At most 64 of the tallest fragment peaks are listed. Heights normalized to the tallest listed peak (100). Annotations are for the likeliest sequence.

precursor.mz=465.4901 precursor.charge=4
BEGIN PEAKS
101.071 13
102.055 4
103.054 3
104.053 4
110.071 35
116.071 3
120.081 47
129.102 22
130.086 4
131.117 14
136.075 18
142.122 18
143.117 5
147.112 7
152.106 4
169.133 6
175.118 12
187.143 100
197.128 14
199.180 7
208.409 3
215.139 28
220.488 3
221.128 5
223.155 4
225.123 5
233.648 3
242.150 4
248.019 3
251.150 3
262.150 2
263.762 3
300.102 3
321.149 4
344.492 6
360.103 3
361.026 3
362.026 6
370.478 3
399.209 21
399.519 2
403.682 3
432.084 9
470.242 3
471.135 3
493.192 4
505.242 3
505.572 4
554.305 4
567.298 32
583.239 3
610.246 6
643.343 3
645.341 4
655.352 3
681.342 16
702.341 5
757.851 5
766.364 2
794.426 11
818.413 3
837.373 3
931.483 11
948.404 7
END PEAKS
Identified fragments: 175.118: y1, 262.150: y2, 399.209: y3, 470.242: y4, 567.298: y5, 681.342: y6, 794.426: y7, 931.483: y8, 702.341: y12²⁺, 766.364: y13²⁺, 215.139: b2, 757.851: y13-NH3²⁺, 197.128: b2-H2O, 187.143: a2, 223.155: int(LH-CO), 242.150: int(LQ), 251.150: int(LH), 360.103: int(DDE), 101.071: immonium Q, 102.055: immonium E, 110.071: immonium H
Putative peptide: ITLQDDELHINPAHSR [secure]
Mods: none
Error: -1.1 ppm
Cleavages seen: 11 of 15
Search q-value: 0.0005
Protein match: Glycerol-3-phosphate acyltransferase (plsB, P0A7A7)
Location: 679-694
Observed mass: 1857.931 Da
Cleavage: one end was not made by the enzyme
Residues the ladder does not order: I1-T2, D5-L8

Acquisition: Recorded for this sample: material: cell-free expression reaction (PURE system); time: 16 h at 37 °C; extract: tryptic digest. The peptides result from digestion with trypsin. The peptides were measured on Q Exactive.